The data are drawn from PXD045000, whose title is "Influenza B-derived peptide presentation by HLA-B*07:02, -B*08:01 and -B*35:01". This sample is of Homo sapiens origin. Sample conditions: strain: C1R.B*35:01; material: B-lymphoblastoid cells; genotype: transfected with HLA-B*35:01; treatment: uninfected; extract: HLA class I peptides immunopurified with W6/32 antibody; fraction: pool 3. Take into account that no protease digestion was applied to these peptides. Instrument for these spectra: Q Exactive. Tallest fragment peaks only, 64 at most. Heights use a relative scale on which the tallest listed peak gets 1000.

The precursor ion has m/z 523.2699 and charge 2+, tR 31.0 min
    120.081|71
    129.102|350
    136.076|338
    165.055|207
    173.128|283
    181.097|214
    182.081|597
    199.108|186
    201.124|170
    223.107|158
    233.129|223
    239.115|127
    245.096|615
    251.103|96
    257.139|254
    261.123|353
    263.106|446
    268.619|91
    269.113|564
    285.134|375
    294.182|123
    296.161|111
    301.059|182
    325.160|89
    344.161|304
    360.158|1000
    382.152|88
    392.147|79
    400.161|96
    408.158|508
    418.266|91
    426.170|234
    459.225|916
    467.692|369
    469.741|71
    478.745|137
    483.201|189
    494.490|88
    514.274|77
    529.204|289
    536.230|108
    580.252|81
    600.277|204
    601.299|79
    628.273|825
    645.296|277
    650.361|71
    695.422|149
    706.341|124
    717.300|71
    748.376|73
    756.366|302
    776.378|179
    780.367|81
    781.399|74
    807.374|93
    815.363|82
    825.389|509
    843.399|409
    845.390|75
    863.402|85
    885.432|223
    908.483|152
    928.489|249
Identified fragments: imm. F = 120.081, y4-NH3++ = 201.124, a2 = 257.139, b2 = 285.134, b3-H2O = 382.152, FDE internal = 392.147, b3 = 400.161, y4 = 418.266, b8-H2O++ = 469.741, b8++ = 478.745, b4 = 529.204, a5 = 600.277, b5 = 628.273, b6 = 756.366, b7-H2O = 825.389, b7 = 843.399
Best hit: HFDEVKSIA (prob. 0.99)
Modified residues: none
Precursor mass error: +1.2 ppm
Intensity explained: 26%
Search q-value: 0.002
Protein match: Serine-protein kinase ATM (ATM, Q13315)
Residues: 1264-1272
Order not fixed by the main ion series: H1-F2